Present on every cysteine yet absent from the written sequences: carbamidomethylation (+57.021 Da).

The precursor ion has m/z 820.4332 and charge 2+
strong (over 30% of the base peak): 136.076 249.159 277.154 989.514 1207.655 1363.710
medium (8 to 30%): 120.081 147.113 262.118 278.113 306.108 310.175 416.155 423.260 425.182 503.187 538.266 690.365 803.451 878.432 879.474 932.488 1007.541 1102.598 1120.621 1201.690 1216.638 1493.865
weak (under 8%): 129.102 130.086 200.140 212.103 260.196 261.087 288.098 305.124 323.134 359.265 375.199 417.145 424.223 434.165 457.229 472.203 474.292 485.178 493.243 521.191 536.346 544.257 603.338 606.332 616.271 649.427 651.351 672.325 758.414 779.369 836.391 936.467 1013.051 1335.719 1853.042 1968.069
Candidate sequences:
1. IYFNLGEISEDVLK | firm, 99%
Theoretical neutral mass: 1638.8505 Da | Precursor mass error: +0.8 ppm | Explained intensity: 58% | Bonds covered: 12 of 13 | Order not fixed by the main ion series: I1-Y2
Marked peaks: 989.514 (y9); 136.076 (imm(Y)); 249.159 (a2); 277.154 (b2); 1363.710 (y12); 1216.638 (y11); 1102.598 (y10); 690.365 (y6); 803.451 (y7); 262.118 (int FN); 120.081 (imm(F)); 147.113 (y1); 932.488 (y8); 425.182 (int YFN); 538.266 (b4); 130.086 (y1-NH3); 375.199 (int FNL); 603.338 (y5); 129.102 (y1-H2O); 651.351 (b5); 457.229 (int EDVL); 260.196 (y2); 424.223 (b3); 474.292 (y4); 359.265 (y3)

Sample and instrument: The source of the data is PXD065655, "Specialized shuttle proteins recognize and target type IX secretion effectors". Species: Flavobacterium johnsoniae. Experimental condition: strain: CJ1827 (streptomycin-resistant derivative of ATCC 17061); material: cell lysate; medium: Casitone Yeast Extract (CYE); extract: anti-GFP co-immunoprecipitation after DSSO cross-linking. The protein sample was treated with trypsin for digestion. The instrument was Q Exactive Plus. Where isotope peaks gave a fragment's charge, it was converted to its singly charged m/z.